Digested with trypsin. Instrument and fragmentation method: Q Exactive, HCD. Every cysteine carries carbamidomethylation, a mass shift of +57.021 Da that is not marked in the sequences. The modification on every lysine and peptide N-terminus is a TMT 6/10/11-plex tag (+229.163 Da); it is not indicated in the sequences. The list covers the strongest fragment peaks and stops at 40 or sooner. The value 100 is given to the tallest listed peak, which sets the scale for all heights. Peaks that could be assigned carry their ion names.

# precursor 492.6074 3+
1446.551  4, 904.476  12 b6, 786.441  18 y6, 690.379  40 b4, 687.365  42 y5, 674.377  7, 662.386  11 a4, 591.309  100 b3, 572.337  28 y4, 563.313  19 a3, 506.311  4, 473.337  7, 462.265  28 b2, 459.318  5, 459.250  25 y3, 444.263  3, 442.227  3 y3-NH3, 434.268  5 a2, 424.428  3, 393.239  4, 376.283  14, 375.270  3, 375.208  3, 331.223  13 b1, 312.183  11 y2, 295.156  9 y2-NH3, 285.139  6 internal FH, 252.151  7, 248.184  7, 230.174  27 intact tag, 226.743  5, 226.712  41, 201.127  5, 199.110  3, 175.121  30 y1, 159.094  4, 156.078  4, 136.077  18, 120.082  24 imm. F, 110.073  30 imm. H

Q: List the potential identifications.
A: TMEVVDLFHR [99%]

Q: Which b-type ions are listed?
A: b1, b2, b3, b4 and b6.